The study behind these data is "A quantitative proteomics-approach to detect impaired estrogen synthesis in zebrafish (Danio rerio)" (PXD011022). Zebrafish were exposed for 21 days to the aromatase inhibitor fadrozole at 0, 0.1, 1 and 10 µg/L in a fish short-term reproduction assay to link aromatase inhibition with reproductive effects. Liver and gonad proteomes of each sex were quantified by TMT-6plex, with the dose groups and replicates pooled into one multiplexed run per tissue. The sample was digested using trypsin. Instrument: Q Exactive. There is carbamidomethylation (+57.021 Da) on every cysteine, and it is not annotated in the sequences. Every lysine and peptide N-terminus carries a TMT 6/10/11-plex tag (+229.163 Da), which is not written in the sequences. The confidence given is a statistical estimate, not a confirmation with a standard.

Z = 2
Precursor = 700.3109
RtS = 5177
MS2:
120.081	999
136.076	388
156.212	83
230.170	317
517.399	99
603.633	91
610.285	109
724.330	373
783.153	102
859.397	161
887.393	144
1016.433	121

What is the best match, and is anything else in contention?
YCGNYEAFF, probability 99%

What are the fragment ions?
- Imm-F, 120.081
- Imm-Y, 136.076
- intact tag, 230.170
- b3, 610.285
- b4, 724.330
- a5, 859.397
- b5, 887.393
- b6, 1016.433

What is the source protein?
SH3 domain-binding glutamic acid-rich-like protein (sh3bgrl, Q7T2A8), residues 75 to 83.